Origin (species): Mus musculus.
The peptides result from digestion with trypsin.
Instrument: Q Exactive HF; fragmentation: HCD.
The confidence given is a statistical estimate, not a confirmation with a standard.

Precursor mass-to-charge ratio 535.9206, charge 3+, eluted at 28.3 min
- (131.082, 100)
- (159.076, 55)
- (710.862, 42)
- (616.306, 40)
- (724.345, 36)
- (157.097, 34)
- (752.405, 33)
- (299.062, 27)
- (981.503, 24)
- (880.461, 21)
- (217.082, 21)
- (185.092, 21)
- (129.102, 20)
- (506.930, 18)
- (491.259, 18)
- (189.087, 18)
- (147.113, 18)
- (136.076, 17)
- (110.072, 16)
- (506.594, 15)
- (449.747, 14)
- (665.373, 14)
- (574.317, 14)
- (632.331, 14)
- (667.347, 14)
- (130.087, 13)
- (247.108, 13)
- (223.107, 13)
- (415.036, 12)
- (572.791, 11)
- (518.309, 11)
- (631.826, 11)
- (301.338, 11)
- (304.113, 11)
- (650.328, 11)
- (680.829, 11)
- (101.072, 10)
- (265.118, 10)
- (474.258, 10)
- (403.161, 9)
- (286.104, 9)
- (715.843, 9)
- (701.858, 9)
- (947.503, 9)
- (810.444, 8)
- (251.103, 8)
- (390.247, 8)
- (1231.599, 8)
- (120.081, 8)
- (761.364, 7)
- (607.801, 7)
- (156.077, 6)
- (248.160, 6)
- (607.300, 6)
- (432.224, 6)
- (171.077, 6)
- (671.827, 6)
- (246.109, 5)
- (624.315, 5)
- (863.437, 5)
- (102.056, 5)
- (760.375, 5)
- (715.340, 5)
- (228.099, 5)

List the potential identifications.
SASESYTQSFQSRK, probability 99%

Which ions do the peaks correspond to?
immonium Q: 101.072
immonium E: 102.056
immonium F: 120.081
y1-H2O: 129.102
y1-NH3: 130.087
a2: 131.082
immonium Y: 136.076
y1: 147.113
b2: 159.076
int SE-CO: 189.087
int SE: 217.082
int SY-CO: 223.107
b3-H2O: 228.099
b3: 246.109
int YT-H2O: 247.108
int SY: 251.103
int YT: 265.118
int SES-H2O: 286.104
int SES: 304.113
y3: 390.247
y7-NH3++: 432.224
y8++: 491.259
y4: 518.309
y9++: 572.791
y10-H2O++: 607.300
y10-H2O++ isotope: 607.801
y10++: 616.306
y5: 665.373
y11-H2O++: 671.827
y11++: 680.829
y12-H2O++: 715.340
y12++: 724.345
y6: 752.405
y7-NH3: 863.437
y7: 880.461
y8: 981.503
y10: 1231.599

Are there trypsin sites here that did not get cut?
1 (after R13).

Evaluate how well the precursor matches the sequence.
The calculated m/z comes out at 535.9216, for an error of -1.9 ppm.